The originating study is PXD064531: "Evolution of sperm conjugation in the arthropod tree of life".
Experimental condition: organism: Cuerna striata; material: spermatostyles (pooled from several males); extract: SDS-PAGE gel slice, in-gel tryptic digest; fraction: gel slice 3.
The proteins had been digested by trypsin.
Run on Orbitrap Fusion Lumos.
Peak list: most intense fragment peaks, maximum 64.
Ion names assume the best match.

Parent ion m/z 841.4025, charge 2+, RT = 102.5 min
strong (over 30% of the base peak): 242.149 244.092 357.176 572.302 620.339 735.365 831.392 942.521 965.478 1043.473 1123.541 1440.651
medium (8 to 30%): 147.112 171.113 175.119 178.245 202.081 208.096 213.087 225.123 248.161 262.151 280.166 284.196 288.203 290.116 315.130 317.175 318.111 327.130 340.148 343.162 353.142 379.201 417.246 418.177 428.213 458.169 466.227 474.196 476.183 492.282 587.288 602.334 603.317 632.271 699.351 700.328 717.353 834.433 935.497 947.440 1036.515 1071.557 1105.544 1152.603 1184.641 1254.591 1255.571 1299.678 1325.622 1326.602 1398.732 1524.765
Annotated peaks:
y1 147.112
b2-NH3 225.123
b2 242.149
int QD 244.092
y2 248.161
int AMS 290.116
int QDA 315.130
int DAM 318.111
b3-NH3 340.148
int VDQ 343.162
b3 357.176
y3 379.201
b4 428.213
y4 492.282
y5-H2O 602.334
y5-NH3 603.317
y5 620.339
y6-H2O 717.353
y6 735.365
y7 834.433
b9 947.440
y8 965.478
y9 1036.515
y10-H2O 1105.544
y10 1123.541
y11 1254.591
y12 1325.622
y13 1440.651
Candidates:
1. LQDAMSAMVDQLMTK (very high, 99%)
PTMs: none
Molecular formula: C69H120N18O24S3
Precursor error: +1.2 ppm
Explained intensity: 54%
Order not fixed by the main ion series: L1-Q2